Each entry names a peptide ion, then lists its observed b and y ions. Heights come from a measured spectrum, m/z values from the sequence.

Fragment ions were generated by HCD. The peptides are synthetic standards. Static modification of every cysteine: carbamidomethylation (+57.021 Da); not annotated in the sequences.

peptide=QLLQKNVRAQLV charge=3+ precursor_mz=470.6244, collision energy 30
118.086[1000] (y1)
231.170[214] (y2)
242.150[381] (b2)
355.234[167] (b3)
363.219[48] (b6++)
464.290[95] (y8++)
483.293[48] (b4)
526.322[381] (b9++)
528.320[48] (y9++)
584.862[214] (y10++)
586.367[119] (y5)
590.352[500] (b10++)
641.404[71] (y11++)
646.893[190] (b11++)
685.436[119] (y6)
799.478[167] (y7)
824.499[238] (b7)
927.573[95] (y8)
1051.637[48] (b9)

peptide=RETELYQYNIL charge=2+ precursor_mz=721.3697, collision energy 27
132.102[30] (y1)
245.186[160] (y2)
286.151[10] (b2)
359.229[30] (y3)
387.199[20] (b3)
396.698[100] (b6++)
460.727[160] (b7++)
516.241[100] (b4)
522.292[30] (y4)
542.259[210] (b8++)
599.280[160] (b9++)
629.325[450] (b5)
650.351[20] (y5)
655.822[650] (b10++)
792.389[530] (b6)
920.447[1000] (b7)
1055.541[60] (y8)
1083.510[350] (b8)
1197.553[950] (b9)
1310.638[50] (b10)

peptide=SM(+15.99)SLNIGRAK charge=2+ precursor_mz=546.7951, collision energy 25
147.113[130] (y1)
218.150[110] (y2)
235.075[820] (b2)
322.107[300] (b3)
374.251[60] (y3)
429.761[250] (y8++)
431.272[660] (y4)
435.191[90] (b4)
438.224[50] (b8++)
473.742[60] (b9++)
503.279[190] (y9++)
544.357[360] (y5)
549.234[130] (b5)
658.399[850] (y6)
662.318[170] (b6)
771.484[260] (y7)
858.516[1000] (y8)
875.440[70] (b8)
946.477[100] (b9)

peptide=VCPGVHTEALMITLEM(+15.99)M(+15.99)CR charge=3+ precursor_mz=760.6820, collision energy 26
260.106[727] (b2)
482.185[182] (y3)
486.701[364] (y7++)
532.763[364] (b10++)
598.284[455] (b11++)
629.220[455] (y4)
705.349[364] (b13++)
758.263[909] (y5)
871.347[545] (y6)
962.443[364] (y16++)
972.395[1000] (y7)
1010.970[909] (y17++)
1064.519[545] (b10)
1085.479[273] (y8)
1195.560[545] (b11)
1308.644[273] (b12)

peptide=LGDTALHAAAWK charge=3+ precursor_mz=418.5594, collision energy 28
147.113[200] (y1)
159.094[100] (W immonium)
171.113[110] (b2)
286.140[30] (b3)
333.192[100] (y2)
342.185[110] (y6++)
387.187[20] (b4)
398.727[80] (y7++)
404.229[60] (y3)
434.245[120] (y8++)
458.225[40] (b5)
475.266[80] (y4)
484.769[280] (y9++)
542.283[240] (y10++)
546.303[200] (y5)
570.793[1000] (y11++)
683.362[330] (y6)
796.446[140] (y7)
867.484[100] (y8)
968.531[20] (y9)

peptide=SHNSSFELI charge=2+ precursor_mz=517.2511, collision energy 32
132.102[680] (y1)
225.098[200] (b2)
245.186[270] (y2)
339.141[160] (b3)
426.173[90] (b4)
513.205[180] (b5)
660.274[250] (b6)
789.316[1000] (b7)
902.400[130] (b8)